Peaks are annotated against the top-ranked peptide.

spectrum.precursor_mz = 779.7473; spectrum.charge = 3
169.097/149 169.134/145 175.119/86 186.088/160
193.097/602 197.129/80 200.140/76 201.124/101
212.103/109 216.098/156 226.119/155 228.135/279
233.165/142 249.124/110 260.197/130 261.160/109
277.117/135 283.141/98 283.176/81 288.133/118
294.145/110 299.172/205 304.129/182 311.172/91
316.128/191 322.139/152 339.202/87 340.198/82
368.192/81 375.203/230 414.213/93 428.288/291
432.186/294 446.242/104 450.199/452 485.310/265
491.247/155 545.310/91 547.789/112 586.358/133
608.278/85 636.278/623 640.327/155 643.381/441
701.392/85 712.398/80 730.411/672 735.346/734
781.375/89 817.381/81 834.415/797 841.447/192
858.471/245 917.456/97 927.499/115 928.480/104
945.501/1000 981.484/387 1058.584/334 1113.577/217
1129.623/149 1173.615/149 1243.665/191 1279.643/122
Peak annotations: 260.197: y2 +IK, 428.288: y4 +PA, 485.310: y5 +G, 586.358: y6 +T, 643.381: y7 +G, 730.411: y8 +S, 858.471: y9 +Q, 945.501: y10 +S, 1058.584: y11 +L, 1129.623: y12 +A, 1243.665: y13 +N, 322.139: b2 +[Carbamidomethyl]-YT, 450.199: b3 +Q, 636.278: b4 +W, 735.346: b5 +V, 834.415: b6 +V, 981.484: b7 +F, 1279.643: b10 +INA, 712.398: y8-H2O, 841.447: y9-NH3, 927.499: y10-H2O, 928.480: y10-NH3, 304.129: b2-H2O, 432.186: b3-H2O, 193.097: a1, 294.145: a2, 169.097: int(PA), 186.088: int(NA), 200.140: int(IN-CO), 201.124: int(LS), 216.098: int(SQ), 226.119: int(GPA), 228.135: int(IN), 233.165: int(FI-CO), 261.160: int(FI), 299.172: int(INA), 339.202: int(GPAI), 375.203: int(FIN), 414.213: int(QWV), 446.242: int(FINA)
Best candidate: [Carbamidomethyl]-YTQWVVFINALSQSGTGPAIK (moderate)
Measured neutral mass: 2336.220 Da

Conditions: Sample conditions: material: dried whole insect powder. The protease used was trypsin. The measurements were made on Q Exactive HF.